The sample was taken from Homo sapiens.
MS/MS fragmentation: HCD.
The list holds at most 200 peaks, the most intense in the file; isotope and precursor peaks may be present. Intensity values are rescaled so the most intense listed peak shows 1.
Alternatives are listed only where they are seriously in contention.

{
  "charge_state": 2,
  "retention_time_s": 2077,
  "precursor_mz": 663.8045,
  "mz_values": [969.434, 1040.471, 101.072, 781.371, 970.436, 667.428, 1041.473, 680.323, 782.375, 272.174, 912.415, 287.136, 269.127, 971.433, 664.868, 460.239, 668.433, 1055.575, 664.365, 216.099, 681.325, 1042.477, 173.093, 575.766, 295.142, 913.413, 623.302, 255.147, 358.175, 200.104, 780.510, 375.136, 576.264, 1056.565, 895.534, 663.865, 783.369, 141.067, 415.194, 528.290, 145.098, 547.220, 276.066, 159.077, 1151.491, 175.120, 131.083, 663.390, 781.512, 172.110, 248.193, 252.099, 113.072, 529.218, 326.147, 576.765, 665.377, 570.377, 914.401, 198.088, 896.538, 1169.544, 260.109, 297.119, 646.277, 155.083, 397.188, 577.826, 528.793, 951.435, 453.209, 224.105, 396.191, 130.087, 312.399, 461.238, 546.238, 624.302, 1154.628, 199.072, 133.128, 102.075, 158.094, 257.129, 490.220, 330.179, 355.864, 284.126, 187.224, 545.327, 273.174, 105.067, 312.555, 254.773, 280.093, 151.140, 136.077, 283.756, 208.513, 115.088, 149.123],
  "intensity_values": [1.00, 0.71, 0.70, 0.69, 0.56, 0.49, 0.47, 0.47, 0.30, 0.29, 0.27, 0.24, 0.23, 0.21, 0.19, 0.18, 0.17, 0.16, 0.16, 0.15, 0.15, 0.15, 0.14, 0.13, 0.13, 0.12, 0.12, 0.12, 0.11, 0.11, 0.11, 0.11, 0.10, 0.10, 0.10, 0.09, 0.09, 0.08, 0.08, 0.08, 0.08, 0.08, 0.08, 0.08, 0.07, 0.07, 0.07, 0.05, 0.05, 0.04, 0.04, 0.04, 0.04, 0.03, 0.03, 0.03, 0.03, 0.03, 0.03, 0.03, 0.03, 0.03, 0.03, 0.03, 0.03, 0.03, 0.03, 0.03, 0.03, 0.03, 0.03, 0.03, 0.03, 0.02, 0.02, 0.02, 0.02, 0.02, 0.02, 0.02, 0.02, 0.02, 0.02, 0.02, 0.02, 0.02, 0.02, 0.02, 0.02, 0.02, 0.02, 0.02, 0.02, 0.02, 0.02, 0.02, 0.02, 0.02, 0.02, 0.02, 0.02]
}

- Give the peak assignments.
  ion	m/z
y1 +R	175.12
y2 +P	272.17
y4 +GM	460.24
y5 +Y	623.30
y6 +G	680.32
y7 +T	781.37
y8 +M	912.42
y9 +G	969.43
y10 +A	1040.47
b2 +AS	159.08
b3 +Q	287.14
b4 +A	358.18
b5 +G	415.19
b6 +M	546.24
y1-NH3	158.09
y2-NH3	255.15
y11-H2O++	575.77
b2-H2O	141.07
b3-H2O	269.13
b5-H2O	397.19
a2	131.08
a4	330.18
int(QA-CO)	172.11
int(SQ-H2O)	198.09
int(QA)	200.10
int(SQ)	216.10
int(AGM)	260.11
Imm-Q	101.07
Imm-Y	136.08
Imm-Q iso1	102.08
y2 iso1	273.17
y11-H2O++ iso1	576.26
y11-H2O++ iso2	576.77
y5 iso1	624.30
y6 iso1	681.33
y7 iso1	782.38
y8 iso1	913.41
y9 iso1	970.44
y9 iso2	971.43
y10 iso1	1041.47
y10 iso2	1042.48

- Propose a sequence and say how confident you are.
  ASQAGMTGYGMPR
Assignment confidence: almost certain, 99%
Probable co-eluting peptide: TAVC[Carbamidomethyl]DIPPRGLK [z=2] - b2 173.09, b5 547.22, y5 570.38, y6 667.43, y7 780.51, y9 1055.58